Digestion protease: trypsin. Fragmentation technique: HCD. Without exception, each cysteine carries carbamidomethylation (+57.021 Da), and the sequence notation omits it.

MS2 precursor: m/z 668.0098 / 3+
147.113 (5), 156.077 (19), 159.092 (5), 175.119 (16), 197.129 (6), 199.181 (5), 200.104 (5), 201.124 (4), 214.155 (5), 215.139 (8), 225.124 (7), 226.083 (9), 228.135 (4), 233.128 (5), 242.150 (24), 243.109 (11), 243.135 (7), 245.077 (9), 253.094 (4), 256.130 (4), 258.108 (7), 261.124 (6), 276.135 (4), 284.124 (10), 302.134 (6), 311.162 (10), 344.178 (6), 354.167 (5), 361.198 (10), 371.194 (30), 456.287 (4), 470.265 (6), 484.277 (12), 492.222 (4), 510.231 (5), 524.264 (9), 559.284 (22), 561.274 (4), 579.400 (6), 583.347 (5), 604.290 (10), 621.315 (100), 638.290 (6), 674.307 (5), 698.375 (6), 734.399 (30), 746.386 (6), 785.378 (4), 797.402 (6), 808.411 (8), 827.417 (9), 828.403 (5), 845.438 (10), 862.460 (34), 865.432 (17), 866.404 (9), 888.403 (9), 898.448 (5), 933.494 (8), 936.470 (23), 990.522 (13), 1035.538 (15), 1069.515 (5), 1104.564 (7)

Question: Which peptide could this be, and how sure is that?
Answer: {"IQEIVDEANGAQLPYWR": 0.99}

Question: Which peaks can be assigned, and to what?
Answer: 175.119 (y1), 361.198 (y2), 524.264 (y3), 621.315 (y4), 311.162 (y4(2+)), 734.399 (y5), 862.460 (y6), 933.494 (y7), 990.522 (y8), 1104.564 (y9), 242.150 (b2), 371.194 (b3), 484.277 (b4), 583.347 (b5), 698.375 (b6), 827.417 (b7), 898.448 (b8), 1069.515 (b10), 604.290 (y4-NH3), 845.438 (y6-NH3), 225.124 (b2-NH3), 354.167 (b3-NH3), 214.155 (a2), 200.104 (internal AQ), 215.139 (internal EI-CO), 233.128 (internal PY-CO), 243.109 (internal ANG), 243.135 (internal EI), 245.077 (internal DE), 258.108 (internal QE), 261.124 (internal PY), 470.265 (internal QEIV), 159.092 (imm W)

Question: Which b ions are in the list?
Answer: b2, b3, b4, b5, b6, b7, b8 and b10.

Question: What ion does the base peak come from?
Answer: Ion: y4. m/z: 621.315. Corresponds to the last 4 residues (PYWR), charge 1+.

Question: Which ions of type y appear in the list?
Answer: y1, y2, y3, y4, y5, y6, y7, y8 and y9.